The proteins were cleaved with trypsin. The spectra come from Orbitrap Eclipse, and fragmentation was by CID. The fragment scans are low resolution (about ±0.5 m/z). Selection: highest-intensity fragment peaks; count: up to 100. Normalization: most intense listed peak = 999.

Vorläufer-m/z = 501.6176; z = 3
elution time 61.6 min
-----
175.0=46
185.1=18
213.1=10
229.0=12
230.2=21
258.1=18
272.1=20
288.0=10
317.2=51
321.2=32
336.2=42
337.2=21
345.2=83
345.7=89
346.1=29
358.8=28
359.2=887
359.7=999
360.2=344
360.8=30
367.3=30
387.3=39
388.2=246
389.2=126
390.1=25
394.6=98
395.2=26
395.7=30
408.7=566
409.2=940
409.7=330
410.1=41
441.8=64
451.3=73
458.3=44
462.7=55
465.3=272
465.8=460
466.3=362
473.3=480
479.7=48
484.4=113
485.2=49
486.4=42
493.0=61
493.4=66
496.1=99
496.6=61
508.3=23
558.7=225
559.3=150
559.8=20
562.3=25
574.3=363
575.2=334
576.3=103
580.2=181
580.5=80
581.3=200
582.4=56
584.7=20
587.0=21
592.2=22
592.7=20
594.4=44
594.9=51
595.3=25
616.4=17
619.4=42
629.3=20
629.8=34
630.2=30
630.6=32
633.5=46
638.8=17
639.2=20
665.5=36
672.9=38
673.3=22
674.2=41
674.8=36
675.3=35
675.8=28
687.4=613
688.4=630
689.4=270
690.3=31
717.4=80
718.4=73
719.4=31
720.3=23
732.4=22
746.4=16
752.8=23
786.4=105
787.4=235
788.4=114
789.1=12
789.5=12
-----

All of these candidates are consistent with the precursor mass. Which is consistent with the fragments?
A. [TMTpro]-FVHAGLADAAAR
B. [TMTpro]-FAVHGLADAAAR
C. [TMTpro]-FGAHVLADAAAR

Answer: C, [TMTpro]-FGAHVLADAAAR.

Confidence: secure, 99%
Explained peaks: y3 at 317.2; b4^2 at 359.7; y4 at 388.2; b5^2 at 409.2; b6^2 at 465.8; b8^2 at 558.7; b3-18 at 562.3; y6 at 574.3; b3 at 580.2; y7 at 687.4; b4 at 717.4; y8 at 786.4